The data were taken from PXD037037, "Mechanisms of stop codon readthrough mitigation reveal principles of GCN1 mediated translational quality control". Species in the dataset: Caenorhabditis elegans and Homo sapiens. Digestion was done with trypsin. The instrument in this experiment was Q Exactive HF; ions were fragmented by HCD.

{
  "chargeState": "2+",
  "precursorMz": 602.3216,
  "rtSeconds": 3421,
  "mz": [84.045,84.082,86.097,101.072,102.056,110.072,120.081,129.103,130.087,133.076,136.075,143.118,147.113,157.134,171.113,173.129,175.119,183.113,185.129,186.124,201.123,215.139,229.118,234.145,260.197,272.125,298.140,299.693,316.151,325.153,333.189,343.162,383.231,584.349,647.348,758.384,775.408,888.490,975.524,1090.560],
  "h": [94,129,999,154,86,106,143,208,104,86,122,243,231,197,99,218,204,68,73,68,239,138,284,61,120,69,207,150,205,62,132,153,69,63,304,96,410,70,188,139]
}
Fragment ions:
- 175.119: y1
- 333.189: y3
- 647.348: y6
- 775.408: y7
- 888.490: y8
- 975.524: y9
- 1090.560: y10
- 229.118: b2
- 316.151: b3
- 758.384: y7-NH3
- 298.140: b3-H2O
- 201.123: a2
- 143.118: IG-CO internal
- 171.113: IG internal
- 84.045: imm. Q-NH3
- 86.097: imm. L/I
- 101.072: imm. Q
Shortlist:
  IDSIQSNIGTR 0.99
PTMs: none; Elemental formula: C49H86N16O19; Monoisotopic mass: 1202.6255 Da; Matched intensity: 60%; Backbone bonds with an ion: 7 of 10; Source protein: COP9 signalosome complex subunit 2 (csn-2, O01422); Species: Caenorhabditis elegans; Observed mass: 1202.629 Da